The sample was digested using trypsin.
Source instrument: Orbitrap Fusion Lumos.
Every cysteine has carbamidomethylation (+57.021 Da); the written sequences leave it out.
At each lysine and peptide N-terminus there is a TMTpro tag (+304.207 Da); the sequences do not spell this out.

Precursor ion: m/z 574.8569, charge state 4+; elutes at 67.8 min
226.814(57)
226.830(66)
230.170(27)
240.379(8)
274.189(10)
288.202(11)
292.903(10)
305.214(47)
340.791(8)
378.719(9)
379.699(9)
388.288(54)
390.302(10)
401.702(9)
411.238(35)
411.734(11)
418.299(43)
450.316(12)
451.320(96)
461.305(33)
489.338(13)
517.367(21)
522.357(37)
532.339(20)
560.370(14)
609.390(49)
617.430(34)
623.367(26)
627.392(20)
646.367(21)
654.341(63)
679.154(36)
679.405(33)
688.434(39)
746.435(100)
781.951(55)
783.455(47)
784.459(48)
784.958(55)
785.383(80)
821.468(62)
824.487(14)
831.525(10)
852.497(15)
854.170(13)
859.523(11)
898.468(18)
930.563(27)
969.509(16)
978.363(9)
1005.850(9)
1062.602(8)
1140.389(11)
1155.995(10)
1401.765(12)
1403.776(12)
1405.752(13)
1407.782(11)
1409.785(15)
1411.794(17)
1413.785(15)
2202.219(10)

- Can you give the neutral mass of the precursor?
  2295.398 Da, calculated as (m/z − 1.00728) × 4.

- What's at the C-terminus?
  K = lysine.

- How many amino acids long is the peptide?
  It contains 14 residues.

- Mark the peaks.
  451.320 [y1+ +K]; 623.367 [y3+ +GN[+0.9840]]; 821.468 [y5+ +PT]; 411.238 [y5++]; 627.392 [y6++ +K]; 418.299 [b1+ +I]; 517.367 [b2+ +V]; 746.435 [b5+ +GDG]; 859.523 [b6+ +I]; 930.563 [b7+ +A]; 390.302 [a1+]; 831.525 [a6+]; 617.430 [internal AIK]; 688.434 [internal KPTG]; 305.214 [intact tag]

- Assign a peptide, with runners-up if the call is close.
  #1 IVGDGIAIKPTGN[+0.9840]K: confident

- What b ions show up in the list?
  b1, b2, b5, b6 and b7.

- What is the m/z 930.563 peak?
  The peak at m/z 930.563 comes from b7+, that is, the first 7 residues (IVGDGIA), charge 1+.

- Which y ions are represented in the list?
  y1, y3, y5 and y6.